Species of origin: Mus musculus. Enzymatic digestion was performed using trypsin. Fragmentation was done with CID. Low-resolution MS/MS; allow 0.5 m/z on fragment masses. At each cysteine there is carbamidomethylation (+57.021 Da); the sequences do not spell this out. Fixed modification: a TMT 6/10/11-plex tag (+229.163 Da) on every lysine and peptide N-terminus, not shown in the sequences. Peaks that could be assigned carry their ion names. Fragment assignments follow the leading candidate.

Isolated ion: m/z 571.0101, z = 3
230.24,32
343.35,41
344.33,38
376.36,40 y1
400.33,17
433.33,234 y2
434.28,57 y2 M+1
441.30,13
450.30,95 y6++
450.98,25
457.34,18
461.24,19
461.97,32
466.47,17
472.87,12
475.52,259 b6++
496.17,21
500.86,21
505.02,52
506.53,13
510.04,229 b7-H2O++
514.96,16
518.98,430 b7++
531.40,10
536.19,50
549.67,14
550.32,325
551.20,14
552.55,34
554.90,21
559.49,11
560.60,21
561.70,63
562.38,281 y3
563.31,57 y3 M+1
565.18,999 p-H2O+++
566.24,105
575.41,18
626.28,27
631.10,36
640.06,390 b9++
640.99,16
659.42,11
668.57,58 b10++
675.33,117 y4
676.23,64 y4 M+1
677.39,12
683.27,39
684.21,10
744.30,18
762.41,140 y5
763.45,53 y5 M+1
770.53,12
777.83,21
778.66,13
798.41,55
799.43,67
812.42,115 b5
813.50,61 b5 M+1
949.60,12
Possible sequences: {"NLLLEHSLEGK": "99%"}
PTMs: only the fixed ones
Calculated mass: 1710.0082 Da
Intensity explained: 72%
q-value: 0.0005
Precursor neutral mass: 1710.008 Da